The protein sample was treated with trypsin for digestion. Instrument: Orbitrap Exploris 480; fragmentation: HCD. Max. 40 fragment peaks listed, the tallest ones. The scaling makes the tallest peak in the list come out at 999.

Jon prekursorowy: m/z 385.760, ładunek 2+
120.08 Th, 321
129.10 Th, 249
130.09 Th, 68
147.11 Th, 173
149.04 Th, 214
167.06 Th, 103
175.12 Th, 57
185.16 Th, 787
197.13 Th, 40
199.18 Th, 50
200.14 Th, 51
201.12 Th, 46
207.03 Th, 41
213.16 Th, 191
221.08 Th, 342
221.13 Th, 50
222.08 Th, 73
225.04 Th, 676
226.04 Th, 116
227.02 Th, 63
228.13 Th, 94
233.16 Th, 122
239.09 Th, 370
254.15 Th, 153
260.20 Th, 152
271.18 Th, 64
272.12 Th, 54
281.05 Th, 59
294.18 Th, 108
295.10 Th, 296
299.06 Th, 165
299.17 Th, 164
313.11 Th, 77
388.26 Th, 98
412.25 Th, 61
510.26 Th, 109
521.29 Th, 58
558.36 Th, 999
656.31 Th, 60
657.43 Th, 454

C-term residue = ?
Lysine, symbol K.

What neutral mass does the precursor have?
Subtract 1.00728 from the m/z and multiply the result by 2: 769.505 Da.

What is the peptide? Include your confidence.
IVGLGALK (confidence 99%)

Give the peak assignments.
y1-H2O 129.10, y1-NH3 130.09, y1 147.11, a2 185.16, b2 213.16, int GLG 228.13, y2 260.20, int GLGA 299.17, y4 388.26, y6 558.36, y7 657.43

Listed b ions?
b2.